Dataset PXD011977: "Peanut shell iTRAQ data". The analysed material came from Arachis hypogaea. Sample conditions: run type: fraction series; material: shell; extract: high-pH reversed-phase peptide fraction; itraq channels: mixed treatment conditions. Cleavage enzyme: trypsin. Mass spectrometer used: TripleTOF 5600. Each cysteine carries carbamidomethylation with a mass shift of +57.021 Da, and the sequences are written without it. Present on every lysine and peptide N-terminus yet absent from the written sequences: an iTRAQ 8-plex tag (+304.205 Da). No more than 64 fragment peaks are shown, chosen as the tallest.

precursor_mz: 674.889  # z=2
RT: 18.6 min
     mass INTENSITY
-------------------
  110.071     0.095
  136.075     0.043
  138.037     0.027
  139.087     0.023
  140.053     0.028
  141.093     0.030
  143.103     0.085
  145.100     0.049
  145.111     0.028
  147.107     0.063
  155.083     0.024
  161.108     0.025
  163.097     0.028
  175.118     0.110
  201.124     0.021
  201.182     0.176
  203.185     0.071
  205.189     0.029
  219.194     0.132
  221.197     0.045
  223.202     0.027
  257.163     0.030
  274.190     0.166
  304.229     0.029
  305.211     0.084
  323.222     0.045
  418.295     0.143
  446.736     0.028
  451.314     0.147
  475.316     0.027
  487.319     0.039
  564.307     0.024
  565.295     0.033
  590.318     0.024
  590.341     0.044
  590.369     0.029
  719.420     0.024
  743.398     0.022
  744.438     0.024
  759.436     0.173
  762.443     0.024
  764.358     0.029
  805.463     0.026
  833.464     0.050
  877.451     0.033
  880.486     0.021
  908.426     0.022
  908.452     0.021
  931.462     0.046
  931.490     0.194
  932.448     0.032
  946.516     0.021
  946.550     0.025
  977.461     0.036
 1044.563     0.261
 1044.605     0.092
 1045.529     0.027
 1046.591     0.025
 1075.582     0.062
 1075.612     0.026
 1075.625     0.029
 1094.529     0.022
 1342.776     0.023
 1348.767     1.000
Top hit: IGDATALEVR
Reliability: confident, 99%
PTMs: only the fixed ones; Calculated mass: 1347.7665 Da; Share of listed intensity explained: 47%; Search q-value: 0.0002; Precursor neutral mass: 1347.763 Da
Peak labels:
- 175.118: y1
- 274.190: y2
- 759.436: y7
- 931.490: y9
- 418.295: b1
- 475.316: b2
- 590.341: b3
- 833.464: b6
- 946.550: b7
- 1075.582: b8
- 257.163: y2-NH3
- 1348.767: p
- 305.211: whole tag